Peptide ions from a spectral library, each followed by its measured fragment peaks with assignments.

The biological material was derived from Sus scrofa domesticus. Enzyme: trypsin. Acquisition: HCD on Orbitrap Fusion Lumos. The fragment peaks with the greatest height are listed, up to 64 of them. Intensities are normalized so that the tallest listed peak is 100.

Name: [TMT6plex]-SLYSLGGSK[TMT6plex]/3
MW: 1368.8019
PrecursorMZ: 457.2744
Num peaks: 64
110.071 8
113.060 5
120.081 5
136.075 11 Imm-Y
151.111 6
158.092 4
165.102 5
169.122 7
173.149 3
175.119 11
176.159 5
186.112 4
188.159 6
219.655 3
229.166 3
230.170 100 tag ion
230.176 7
233.128 4
237.168 5
248.180 6
251.663 4 y3-H2O(2+)
273.212 4
287.191 4
301.207 6
301.244 5
315.259 11
316.218 7
317.202 12 b1
329.238 13
343.254 24
344.213 31
358.229 5
358.265 4 y1-H2O
372.281 4
376.276 38 y1
386.260 10
400.276 4
402.292 6 a2
409.194 3
416.234 41
426.220 16
428.343 4
429.302 21
430.286 19 b2
435.251 3
463.308 8 y2
466.297 7
473.329 16
520.330 6 y3
529.318 9
530.350 4
565.355 5 a3
569.422 6
577.351 16 y4
589.283 13
593.350 19 b3
644.345 27
652.386 6 a4
655.329 4
661.371 4
662.371 13 b4-H2O
680.381 14 b4
684.449 17
686.336 6
Reliability: almost certain

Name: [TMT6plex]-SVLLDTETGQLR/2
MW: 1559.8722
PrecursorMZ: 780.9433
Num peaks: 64
110.071 8
136.075 7
158.092 16 y1-NH3
169.097 7
173.149 7
175.119 52 y1
175.156 6
176.159 9
181.594 9
186.087 7 internal GQ
186.153 8
188.159 12
197.128 5
213.087 6 internal TE-H2O
229.118 6 internal LD
230.170 100 tag ion
230.177 7
231.097 8 internal TE
242.113 6
248.180 6
254.150 6
271.176 12 y2-NH3
287.135 12 internal TGQ
287.191 10
288.203 6 y2
289.207 20 a1
299.191 5
317.202 54 b1
331.218 6
376.276 13
388.275 28 a2
398.260 8 b2-H2O
400.276 7
416.271 40 b2
433.297 11
439.229 9
443.744 6
456.256 5 y4-NH3
473.283 10 y4
501.359 9 a3
529.355 47 b3
540.277 5
557.304 6 y5-NH3
574.330 38 y5
642.438 31 b4
703.371 5 y6
757.465 55 b5
760.394 14
789.430 5
804.419 71 y7
840.503 6 b6-H2O
858.512 11 b6
919.445 13 y8
969.544 7 b7-H2O
987.555 13 b7
1032.531 20 y9
1127.607 7 b9-H2O
1145.615 24 b9
1244.682 10 y11
1331.710 8
1385.727 5
1402.749 15
1403.749 19
1405.759 12
Reliability: almost certain

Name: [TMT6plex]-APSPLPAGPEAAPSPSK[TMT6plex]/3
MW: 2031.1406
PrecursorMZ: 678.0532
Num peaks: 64
110.071 14
120.081 7
136.075 10
141.102 6
151.898 5
151.907 5
155.081 9
157.097 9
158.092 6
167.081 5
169.097 6
173.149 6
175.119 25
176.159 7
181.590 4
185.092 8
186.153 4
188.159 11
199.107 7
226.118 17 internal PAG
227.102 20
230.170 100 tag ion
230.177 6
232.140 8
248.180 11
273.212 7 a1
280.683 10 y3(2+)
284.124 14 internal GPE
298.139 19 internal PEA
301.207 26 b1
315.259 5
331.218 8
343.254 6
359.213 6
376.276 40 y1
406.208 5
424.219 7
430.286 12
433.297 5
452.214 12 internal PAGPE
463.308 16 y2
467.282 7 b3-H2O
473.328 6
475.344 6
485.292 22 b3
528.335 6
560.361 53 y3
587.323 8
634.330 9
647.393 18 y4
667.434 32 a5
695.429 58 b5
722.394 7
727.431 8
744.445 53 y5
779.413 13
835.522 5 a7
836.525 6
863.519 12 b7
864.521 15
920.540 13 b8
921.543 16
1197.587 6
1198.587 15
Reliability: almost certain